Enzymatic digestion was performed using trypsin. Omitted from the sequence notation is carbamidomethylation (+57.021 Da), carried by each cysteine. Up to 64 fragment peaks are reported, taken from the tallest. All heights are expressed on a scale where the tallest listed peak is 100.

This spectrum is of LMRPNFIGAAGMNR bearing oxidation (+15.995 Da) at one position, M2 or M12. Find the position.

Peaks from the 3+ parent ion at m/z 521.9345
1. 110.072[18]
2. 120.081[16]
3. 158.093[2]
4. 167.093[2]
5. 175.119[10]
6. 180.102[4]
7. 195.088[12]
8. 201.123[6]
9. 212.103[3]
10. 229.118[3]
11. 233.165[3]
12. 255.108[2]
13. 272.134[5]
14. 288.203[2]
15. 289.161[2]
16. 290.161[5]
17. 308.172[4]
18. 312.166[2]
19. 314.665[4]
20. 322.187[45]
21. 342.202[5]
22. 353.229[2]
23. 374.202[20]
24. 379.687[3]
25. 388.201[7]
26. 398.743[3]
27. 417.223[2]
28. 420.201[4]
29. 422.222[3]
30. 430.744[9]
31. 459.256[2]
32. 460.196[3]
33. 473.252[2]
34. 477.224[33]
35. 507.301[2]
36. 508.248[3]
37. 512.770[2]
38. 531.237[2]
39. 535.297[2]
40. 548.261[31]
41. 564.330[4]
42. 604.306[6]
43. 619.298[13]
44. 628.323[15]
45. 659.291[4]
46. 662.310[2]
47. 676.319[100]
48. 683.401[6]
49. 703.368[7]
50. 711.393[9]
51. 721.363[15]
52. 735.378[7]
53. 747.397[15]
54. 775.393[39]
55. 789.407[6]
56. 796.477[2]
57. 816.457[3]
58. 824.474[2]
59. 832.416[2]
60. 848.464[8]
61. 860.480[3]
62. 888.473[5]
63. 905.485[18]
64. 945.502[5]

The modification is located at M2, i.e. LM[+15.9949]RPNFIGAAGMNR. A modification at M2 accounts for y4 at 477.224, y7 at 676.319 and b6 at 775.393, whereas one at M12 does not.

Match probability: 0.99
Peak labels:
ion	m/z
Imm-F	120.081
y1-NH3	158.093
y1	175.119
internal-PN	212.103
y2-NH3	272.134
y2	289.161
b5++	314.665
b3-CH4SO	353.229
b6-NH3++	379.687
b6++	388.201
b3	417.223
y3	420.201
y4-NH3	460.196
b8++	473.252
y4	477.224
y5-NH3	531.237
y5	548.261
y6	619.298
b5	628.323
y7-NH3	659.291
y7	676.319
b6-CH4SO	711.393
a6	747.397
b6	775.393
y8	789.407
b7-CH4SO	824.474
a7	860.480
b7	888.473
b8	945.502
Likely co-fragmented peptide: HGINIADFR, 2+, precursor 521.78. Ions: b2 195.088, b3 308.172, y2 322.187, y4 508.248, b5 535.297, b7 721.363, y6 735.378, y7 848.464, y8 905.485